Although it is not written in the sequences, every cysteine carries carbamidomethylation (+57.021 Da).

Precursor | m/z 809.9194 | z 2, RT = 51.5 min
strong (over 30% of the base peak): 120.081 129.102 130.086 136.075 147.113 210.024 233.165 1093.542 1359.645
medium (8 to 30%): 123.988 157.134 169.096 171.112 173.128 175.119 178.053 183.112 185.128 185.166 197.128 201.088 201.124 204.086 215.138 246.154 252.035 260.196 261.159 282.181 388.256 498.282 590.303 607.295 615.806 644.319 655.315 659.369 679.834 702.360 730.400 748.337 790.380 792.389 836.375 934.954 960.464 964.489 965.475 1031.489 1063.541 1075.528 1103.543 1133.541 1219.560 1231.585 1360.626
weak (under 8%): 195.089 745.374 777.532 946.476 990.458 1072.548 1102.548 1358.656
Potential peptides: {"FLAGHESFAAAEGAIK": "99%"}
Elemental formula: C74H111N19O22
Monoisotopic mass: 1617.8151 Da
Explained intensity: 46%
Bonds covered: 12 of 15
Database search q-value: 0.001
Observed mass: 1617.824 Da
Annotation: 147.113 y1; 260.196 y2; 388.256 y4; 659.369 y7; 730.400 y8; 1093.542 y11; 615.806 y12++; 644.319 y13++; 1358.656 y14; 679.834 y14++; 261.159 b2; 655.315 b6; 960.464 b9; 1031.489 b10; 1102.548 b11; 1231.585 b12; 1359.645 b14; 129.102 y1-H2O; 130.086 y1-NH3; 1075.528 y11-H2O; 607.295 b12-H2O++; 233.165 a2; 120.081 imm(F); 1103.543 b11 13C

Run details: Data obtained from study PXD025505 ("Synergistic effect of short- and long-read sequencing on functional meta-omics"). Experimental condition: organism: human gut metagenome; material: feces; clinical group: healthy; extract: protein fraction from sequential DNA/RNA/protein extraction, in-gel tryptic digest. Cleaved with trypsin. Note that the instrument was Q Exactive HF.